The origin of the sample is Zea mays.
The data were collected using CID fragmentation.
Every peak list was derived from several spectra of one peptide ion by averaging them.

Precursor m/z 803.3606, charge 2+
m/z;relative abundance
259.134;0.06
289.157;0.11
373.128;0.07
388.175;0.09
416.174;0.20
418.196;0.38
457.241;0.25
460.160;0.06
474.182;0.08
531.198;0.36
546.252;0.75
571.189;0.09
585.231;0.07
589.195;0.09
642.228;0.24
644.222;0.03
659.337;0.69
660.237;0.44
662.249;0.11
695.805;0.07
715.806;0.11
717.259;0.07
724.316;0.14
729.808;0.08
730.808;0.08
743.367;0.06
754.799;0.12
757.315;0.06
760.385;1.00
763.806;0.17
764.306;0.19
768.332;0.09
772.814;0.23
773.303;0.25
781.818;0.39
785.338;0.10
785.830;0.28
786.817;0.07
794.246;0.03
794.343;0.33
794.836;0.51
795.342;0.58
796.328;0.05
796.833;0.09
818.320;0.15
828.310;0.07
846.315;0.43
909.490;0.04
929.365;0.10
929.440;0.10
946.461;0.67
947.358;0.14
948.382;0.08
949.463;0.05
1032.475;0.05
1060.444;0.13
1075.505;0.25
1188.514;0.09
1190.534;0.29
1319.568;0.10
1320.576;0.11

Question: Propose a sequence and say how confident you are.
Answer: {"ASGAEDEWTLQENR": "99%"}

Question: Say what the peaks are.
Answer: y6 760.385; y4 546.252; y5 659.337; y7 946.461; precursor-17^2+ iso1 795.342; precursor-17^2+ 794.836; b7 660.237; b8 846.315; y3 418.196; b6 531.198; precursor-18^2+ 794.343; y9 1190.534; y8 1075.505; b7-18 642.228; b5 416.174; a8 818.320; b9 947.358; y12^2+ 724.316; b10 1060.444; y2 289.157; y12-17^2+ 715.806; y10 iso1 1320.576; y10 1319.568; y7-17 929.440; a5 388.175; b11 1188.514; b8-18 828.310; y11^2+ 695.805; GAED internal 373.128; y6-17 743.367

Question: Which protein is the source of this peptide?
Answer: Glycolate oxidase 1 (GO1, A0A3L6E0R4), residues 27 to 40.

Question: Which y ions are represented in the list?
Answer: y2, y3, y4, y5, y6, y7, y8, y9, y10, y11 and y12.

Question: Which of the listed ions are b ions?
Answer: b5, b6, b7, b8, b9, b10 and b11.

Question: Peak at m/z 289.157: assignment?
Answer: The peak at m/z 289.157 belongs to y2, i.e. the last 2 residues (NR), charge 1+.